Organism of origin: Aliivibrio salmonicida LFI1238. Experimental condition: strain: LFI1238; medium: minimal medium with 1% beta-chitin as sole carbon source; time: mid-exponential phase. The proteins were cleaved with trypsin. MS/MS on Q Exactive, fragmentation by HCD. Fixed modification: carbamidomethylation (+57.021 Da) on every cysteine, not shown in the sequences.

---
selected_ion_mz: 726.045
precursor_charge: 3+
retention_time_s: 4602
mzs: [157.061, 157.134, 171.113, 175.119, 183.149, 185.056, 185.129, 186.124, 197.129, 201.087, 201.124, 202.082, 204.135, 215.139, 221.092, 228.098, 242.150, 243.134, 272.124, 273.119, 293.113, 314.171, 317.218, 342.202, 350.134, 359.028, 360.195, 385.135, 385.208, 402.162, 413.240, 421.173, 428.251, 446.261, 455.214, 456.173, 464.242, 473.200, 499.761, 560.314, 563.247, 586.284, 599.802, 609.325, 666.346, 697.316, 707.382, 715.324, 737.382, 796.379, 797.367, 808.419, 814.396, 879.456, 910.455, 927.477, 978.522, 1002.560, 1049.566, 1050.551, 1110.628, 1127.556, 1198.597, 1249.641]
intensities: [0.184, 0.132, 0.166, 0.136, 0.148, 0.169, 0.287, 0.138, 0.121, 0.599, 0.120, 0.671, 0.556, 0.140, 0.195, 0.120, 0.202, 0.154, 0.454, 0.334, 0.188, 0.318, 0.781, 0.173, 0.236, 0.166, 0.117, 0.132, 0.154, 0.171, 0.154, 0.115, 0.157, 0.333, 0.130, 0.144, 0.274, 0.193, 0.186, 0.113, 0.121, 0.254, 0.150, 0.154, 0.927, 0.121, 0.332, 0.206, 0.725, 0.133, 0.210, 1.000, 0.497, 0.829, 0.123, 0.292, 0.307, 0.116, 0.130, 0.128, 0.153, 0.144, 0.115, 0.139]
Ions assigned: internal-AL-CO = 157.134; internal-AV = 171.113; b2-NH3 = 185.056; internal-AL = 185.129; y2-H2O = 186.124; internal-AE = 201.087; b2 = 202.082; y2 = 204.135; internal-LE-CO = 215.139; internal-GY = 221.092; internal-AVA = 242.150; internal-LE = 243.134; internal-AEA = 272.124; b3 = 273.119; internal-YE = 293.113; internal-EAL = 314.171; y3 = 317.218; internal-LEV = 342.202; internal-GYE = 350.134; b4-NH3 = 385.135; internal-AEAL = 385.208; b4 = 402.162; internal-ALEV = 413.240; internal-AGYE = 421.173; y4-H2O = 428.251; y4 = 446.261; b5-NH3 = 456.173; b5 = 473.200; b6 = 586.284; y5 = 609.325; y6 = 666.346; b7-H2O = 697.316; b7 = 715.324; y7 = 737.382; b8-H2O = 796.379; b8-NH3 = 797.367; y8 = 808.419; b8 = 814.396; y9 = 879.456; b9-NH3 = 910.455; b9 = 927.477; y10 = 978.522; y11 = 1049.566; b11 = 1127.556; b12 = 1198.597; y13 = 1249.641
Best match: SNAEALEVIAEAVAAAGYELGK
Confidence: near certain, 99%
Backbone bonds with an ion: 18 of 21
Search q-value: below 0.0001
Organism: Aliivibrio salmonicida
Precursor neutral mass: 2175.113 Da
Order not shown by the fragments: S1-N2, A10-E11, G21-K22